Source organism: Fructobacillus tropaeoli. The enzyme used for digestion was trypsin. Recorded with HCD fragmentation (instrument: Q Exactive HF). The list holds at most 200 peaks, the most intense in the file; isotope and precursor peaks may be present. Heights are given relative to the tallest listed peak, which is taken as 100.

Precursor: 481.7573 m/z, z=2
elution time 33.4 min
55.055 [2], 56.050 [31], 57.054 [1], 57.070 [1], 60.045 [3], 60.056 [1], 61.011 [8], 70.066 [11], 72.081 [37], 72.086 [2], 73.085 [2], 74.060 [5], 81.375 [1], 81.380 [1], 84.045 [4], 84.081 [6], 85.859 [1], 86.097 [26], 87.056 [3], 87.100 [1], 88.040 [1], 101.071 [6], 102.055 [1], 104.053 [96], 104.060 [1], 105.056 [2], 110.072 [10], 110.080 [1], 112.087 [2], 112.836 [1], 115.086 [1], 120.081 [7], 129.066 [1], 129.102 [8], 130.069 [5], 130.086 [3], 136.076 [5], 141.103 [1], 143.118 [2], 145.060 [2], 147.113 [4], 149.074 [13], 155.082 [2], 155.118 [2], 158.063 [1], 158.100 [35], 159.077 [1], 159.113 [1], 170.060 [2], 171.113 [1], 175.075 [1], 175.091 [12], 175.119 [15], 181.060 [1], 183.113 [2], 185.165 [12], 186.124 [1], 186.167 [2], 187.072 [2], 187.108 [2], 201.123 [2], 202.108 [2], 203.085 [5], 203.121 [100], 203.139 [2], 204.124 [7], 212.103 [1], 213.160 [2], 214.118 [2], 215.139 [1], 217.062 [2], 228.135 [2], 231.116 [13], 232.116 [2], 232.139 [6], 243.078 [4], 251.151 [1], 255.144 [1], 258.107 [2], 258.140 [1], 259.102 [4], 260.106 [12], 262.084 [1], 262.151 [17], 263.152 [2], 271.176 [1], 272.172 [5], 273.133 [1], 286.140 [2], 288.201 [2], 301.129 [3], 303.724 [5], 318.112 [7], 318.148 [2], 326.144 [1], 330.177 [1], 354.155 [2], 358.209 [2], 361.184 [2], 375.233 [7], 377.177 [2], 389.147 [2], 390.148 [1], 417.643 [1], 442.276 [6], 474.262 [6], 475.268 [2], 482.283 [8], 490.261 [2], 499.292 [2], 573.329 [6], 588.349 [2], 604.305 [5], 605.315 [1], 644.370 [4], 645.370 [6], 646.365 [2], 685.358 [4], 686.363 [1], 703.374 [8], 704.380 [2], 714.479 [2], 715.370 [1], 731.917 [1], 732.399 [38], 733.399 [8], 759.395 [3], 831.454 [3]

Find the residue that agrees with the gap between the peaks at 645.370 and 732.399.
The separation is 87.029, consistent with serine (S) at residue mass 87.032.

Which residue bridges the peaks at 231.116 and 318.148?
The gap equals 87.032 and corresponds to serine (S), which has a residue mass of 87.032.

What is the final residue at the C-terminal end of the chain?
Arginine [R].

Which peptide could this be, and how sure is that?
MVSGNVSLR
How sure: 0.99
Not ruled out: nothing close

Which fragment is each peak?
[(203.121, "a2"), (104.053, "imm M"), (732.399, "y7"), (72.081, "imm V"), (86.097, "imm L/I"), (175.119, "y1"), (231.116, "b2"), (733.399, "y7 isotope"), (204.124, "a2 isotope"), (375.233, "y3"), (645.370, "y6"), (259.102, "internal-SGN"), (87.056, "imm N"), (60.045, "imm S"), (831.454, "y8"), (288.201, "y2"), (112.087, "imm R-NH3"), (358.209, "y3-NH3"), (105.056, "imm M isotope"), (214.118, "internal-NV"), (73.085, "imm V isotope"), (588.349, "y5"), (187.108, "internal-VS"), (201.123, "internal-SL"), (183.113, "internal-SL-H2O"), (318.148, "b3"), (145.060, "internal-SG"), (715.370, "y7-NH3"), (159.113, "internal-VS-CO"), (271.176, "y2-NH3"), (186.124, "internal-NV-CO"), (87.100, "imm L/I isotope")]

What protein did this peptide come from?
3-oxoacyl-[acyl-carrier-protein] synthase 2 (R53137_KAKDMLNK_00838, A0ABN9YS26), residues 148 to 156 (other genes whose proteins hold it: 1).

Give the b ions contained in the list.
b2 and b3.